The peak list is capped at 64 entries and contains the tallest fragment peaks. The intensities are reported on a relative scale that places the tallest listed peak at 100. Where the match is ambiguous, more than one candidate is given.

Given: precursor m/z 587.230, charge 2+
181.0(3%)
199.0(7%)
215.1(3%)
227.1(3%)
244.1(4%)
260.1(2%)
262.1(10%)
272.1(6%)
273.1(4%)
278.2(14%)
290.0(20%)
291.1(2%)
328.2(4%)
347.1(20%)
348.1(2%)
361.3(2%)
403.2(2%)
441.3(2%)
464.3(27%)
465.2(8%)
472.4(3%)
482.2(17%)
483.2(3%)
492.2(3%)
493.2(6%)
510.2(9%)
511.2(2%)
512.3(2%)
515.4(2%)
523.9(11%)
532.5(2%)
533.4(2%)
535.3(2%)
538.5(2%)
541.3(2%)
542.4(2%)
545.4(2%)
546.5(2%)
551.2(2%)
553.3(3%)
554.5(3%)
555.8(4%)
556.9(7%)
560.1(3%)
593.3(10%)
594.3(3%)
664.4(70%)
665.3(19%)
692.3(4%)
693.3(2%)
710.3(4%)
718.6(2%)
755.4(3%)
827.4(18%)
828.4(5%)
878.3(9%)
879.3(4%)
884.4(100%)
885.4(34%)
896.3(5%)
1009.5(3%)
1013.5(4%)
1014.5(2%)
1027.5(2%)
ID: C[Carbamidomethyl]EGYAEGEMK
ID confidence: 0.99
Other possibilities: none in contention
PTMs: carbamidomethylation on C1
Monoisotopic mass: 1172.4478 Da
Matched intensity: 80%
Species: Mesomycoplasma hyopneumoniae
Marked peaks: 260.1 is y2-H2O, 262.1 is a2, 272.1 is b2-H2O, 278.2 is y2, 290.0 is b2, 347.1 is b3, 464.3 is y4, 465.2 is y4 iso1, 482.2 is a4, 492.2 is b4-H2O, 510.2 is b4, 511.2 is b4 iso1, 553.3 is a5, 593.3 is y5, 594.3 is y5 iso1, 664.4 is y6, 665.3 is y6 iso1, 692.3 is b6-H2O, 693.3 is b6-H2O iso1, 710.3 is b6, 827.4 is y7, 828.4 is y7 iso1, 878.3 is b8-H2O, 879.3 is b8-H2O iso1, 884.4 is y8, 885.4 is y8 iso1, 896.3 is b8, 1013.5 is y9, 1014.5 is y9 iso1, 1027.5 is b9

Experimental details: Species listed for the study: Mesomycoplasma hyopneumoniae 232 and Mycoplasma feriruminatoris. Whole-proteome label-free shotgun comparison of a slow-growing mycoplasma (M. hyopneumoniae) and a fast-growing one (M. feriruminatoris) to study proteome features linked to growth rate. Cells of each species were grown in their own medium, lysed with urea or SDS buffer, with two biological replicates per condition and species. Sample conditions: strain: 232; material: cells; medium: Hayflick medium without glucose with 0.5% sodium pyruvate; time: 48 h growth. Protein digestion was performed with trypsin. How were the spectra acquired? On LTQ Orbitrap Velos, using CID. Expect fragment mass errors of up to 0.5 m/z.